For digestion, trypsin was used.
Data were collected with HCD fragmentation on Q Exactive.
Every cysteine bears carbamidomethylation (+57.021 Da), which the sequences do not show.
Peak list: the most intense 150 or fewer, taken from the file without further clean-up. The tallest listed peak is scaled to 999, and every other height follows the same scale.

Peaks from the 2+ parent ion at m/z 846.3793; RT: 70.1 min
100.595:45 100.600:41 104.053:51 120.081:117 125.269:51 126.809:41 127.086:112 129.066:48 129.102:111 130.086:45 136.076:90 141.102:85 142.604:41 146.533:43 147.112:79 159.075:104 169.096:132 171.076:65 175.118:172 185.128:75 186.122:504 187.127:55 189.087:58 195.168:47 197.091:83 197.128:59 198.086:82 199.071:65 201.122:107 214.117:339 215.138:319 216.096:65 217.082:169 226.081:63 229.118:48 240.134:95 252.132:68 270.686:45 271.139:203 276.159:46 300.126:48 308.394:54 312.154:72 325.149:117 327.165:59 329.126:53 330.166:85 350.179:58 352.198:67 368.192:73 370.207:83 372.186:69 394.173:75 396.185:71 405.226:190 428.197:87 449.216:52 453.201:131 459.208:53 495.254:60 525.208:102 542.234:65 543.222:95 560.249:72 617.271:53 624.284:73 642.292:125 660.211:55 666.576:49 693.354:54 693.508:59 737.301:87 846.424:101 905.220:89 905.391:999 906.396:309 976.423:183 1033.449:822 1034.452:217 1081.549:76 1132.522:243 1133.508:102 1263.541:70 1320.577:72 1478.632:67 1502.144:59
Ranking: {"NVGTGMVGAPACGDVMR": 0.90}
Modifications: only the fixed ones
Molecular formula: C67H114N22O23S3
Explained intensity: 59%
Observed mass: 1690.744 Da
Assigned peaks: 104.053 is M immonium | 129.066 is int GA | 141.102 is int AP-CO | 159.075 is int GT | 169.096 is int AP | 175.118 is y1 | 186.122 is a2 | 187.127 is a2 iso1 | 197.091 is b2-NH3 | 198.086 is int GTG-H2O | 214.117 is b2 | 216.096 is int GTG | 240.134 is int APA | 271.139 is b3 | 329.126 is int PAC | 372.186 is b4 | 405.226 is y3 | 453.201 is y8++ | 542.234 is b6-H2O | 543.222 is b6-NH3 | 560.249 is b6 | 642.292 is b7-NH3 | 737.301 is y6 | 905.391 is y8 | 906.396 is y8 iso1 | 976.423 is y9 | 1033.449 is y10 | 1034.452 is y10 iso1 | 1132.522 is y11 | 1263.541 is y12 | 1320.577 is y13 | 1478.632 is y15